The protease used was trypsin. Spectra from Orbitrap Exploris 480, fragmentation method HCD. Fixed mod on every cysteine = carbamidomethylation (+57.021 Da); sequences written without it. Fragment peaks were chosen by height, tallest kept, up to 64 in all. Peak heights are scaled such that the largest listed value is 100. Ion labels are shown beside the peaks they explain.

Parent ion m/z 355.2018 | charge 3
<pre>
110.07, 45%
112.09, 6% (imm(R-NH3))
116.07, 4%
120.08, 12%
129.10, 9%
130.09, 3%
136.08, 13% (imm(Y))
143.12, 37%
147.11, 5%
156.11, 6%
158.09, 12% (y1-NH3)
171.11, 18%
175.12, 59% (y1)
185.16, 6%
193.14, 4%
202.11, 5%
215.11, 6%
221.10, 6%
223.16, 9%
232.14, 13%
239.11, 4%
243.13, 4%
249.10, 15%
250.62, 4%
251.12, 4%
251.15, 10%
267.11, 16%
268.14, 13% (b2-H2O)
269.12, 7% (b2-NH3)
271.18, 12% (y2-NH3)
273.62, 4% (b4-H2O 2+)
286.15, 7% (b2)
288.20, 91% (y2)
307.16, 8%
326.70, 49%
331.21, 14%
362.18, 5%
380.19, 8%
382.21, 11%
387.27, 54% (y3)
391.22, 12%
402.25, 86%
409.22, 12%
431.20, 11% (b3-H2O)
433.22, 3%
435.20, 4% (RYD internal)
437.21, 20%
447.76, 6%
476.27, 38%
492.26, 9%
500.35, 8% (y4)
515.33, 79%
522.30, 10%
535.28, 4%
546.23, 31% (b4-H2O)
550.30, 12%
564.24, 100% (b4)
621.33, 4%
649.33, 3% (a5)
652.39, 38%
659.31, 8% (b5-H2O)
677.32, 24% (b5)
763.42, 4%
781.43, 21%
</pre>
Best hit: ERYDLVLR
Confidence: 50%
Could also be: ERYDLVIR [50%]
Leucine and isoleucine cannot be told apart here.
Precursor neutral mass: 1062.584 Da
Probable second peptide in the scan: IGLEHIAVGR [z=3] - 171.11 is b2; 232.14 is y2; 331.21 is y3; 402.25 is y4; 515.33 is y5; 550.30 is b5; 652.39 is y6; 781.43 is y7